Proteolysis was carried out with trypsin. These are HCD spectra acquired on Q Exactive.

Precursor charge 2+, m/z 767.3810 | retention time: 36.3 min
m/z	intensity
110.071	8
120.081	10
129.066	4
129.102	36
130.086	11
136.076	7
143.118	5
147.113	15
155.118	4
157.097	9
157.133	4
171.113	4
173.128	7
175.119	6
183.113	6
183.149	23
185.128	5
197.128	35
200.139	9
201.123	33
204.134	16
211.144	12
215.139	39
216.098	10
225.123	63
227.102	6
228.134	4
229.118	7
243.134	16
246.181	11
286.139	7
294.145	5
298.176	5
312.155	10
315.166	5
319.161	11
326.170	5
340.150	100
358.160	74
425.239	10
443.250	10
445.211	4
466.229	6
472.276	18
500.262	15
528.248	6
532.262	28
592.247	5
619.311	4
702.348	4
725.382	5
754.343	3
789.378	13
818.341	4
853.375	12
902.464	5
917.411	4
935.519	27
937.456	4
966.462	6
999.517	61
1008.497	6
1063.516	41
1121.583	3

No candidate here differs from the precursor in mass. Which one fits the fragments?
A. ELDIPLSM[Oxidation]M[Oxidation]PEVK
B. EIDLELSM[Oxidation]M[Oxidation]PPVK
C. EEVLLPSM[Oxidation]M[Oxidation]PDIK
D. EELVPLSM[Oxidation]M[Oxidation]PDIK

Candidate A.

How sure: 99%
Marked peaks: 147.113 y1, 246.181 y2, 472.276 y4, 619.311 y5, 853.375 y7, 966.462 y8, 1063.516 y9, 532.262 y9²⁺, 243.134 b2, 358.160 b3, 129.102 y1-H2O, 130.086 y1-NH3, 702.348 y6-CH4SO, 789.378 y7-CH4SO, 902.464 y8-CH4SO, 999.517 y9-CH4SO, 500.262 y9-CH4SO²⁺, 225.123 b2-H2O, 340.150 b3-H2O, 215.139 a2, 173.128 internal LS-CO, 183.113 internal LS-H2O, 183.149 internal IP-CO, 201.123 internal LS, 211.144 internal IP, 227.102 internal PE, 229.118 internal LD, 298.176 internal PLS, 326.170 internal DIP, 445.211 internal PLSM[Oxidation], 592.247 internal PLSM[Oxidation]M[Oxidation]